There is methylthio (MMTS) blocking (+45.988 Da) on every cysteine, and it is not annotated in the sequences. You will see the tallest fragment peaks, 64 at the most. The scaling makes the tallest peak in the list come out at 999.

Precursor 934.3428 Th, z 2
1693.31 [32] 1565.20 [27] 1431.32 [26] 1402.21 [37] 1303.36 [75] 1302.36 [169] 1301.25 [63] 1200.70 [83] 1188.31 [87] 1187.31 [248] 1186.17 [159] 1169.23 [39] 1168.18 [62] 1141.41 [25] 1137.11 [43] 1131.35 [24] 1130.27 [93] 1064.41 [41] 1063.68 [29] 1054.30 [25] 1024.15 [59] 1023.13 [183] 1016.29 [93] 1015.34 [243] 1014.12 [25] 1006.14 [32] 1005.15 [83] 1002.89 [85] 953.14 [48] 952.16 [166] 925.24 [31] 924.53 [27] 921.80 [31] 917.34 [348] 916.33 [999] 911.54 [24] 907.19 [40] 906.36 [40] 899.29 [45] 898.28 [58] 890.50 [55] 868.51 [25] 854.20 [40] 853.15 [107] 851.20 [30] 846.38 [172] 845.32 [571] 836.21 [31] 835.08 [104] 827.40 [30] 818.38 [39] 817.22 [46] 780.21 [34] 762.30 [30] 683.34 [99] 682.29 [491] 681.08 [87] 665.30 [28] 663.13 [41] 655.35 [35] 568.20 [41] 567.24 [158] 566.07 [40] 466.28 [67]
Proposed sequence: GDDCEDGDVAYDTYQR
Reliability: very high, 99%
Monoisotopic mass: 1866.6673 Da
Mass error: +2.0 ppm
Share of listed intensity explained: 86%
Cleavages seen: 10 of 15
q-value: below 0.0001
Source protein: C3H1-type domain-containing protein (BEMITA_LOCUS4286, A0A9P0EYY7)
Location: 298-313
Protein's organism: Bemisia tabaci
Assignments: {"466.28": "y3", "566.07": "b5", "567.24": "y4", "568.20": "y4 13C", "663.13": "b6-H2O", "665.30": "y5-NH3", "681.08": "b6", "682.29": "y5", "683.34": "y5 13C", "827.40": "y6-H2O", "835.08": "b8-H2O", "836.21": "b8-H2O 13C", "845.32": "y6", "846.38": "y6 13C", "853.15": "b8", "854.20": "b8 13C", "898.28": "y7-H2O", "916.33": "y7", "917.34": "y7 13C", "925.24": "parent-H2O++", "952.16": "b9", "953.14": "b9 13C", "1005.15": "b10-H2O", "1006.14": "b10-H2O 13C", "1015.34": "y8", "1016.29": "y8 13C", "1023.13": "b10", "1024.15": "b10 13C", "1130.27": "y9", "1131.35": "y9 13C", "1168.18": "b11-H2O", "1169.23": "b11-H2O 13C", "1186.17": "b11", "1187.31": "y10", "1188.31": "y10 13C", "1301.25": "b12", "1302.36": "y11", "1303.36": "y11 13C", "1402.21": "b13", "1693.31": "b15"}

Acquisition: Organism of origin: Bemisia tabaci. Sample details: material: whole adult insects; medium: cotton seedlings. Cleaved with trypsin. Tandem mass spectra were obtained on LTQ Orbitrap Velos. The fragment scans are low resolution (about ±0.5 m/z).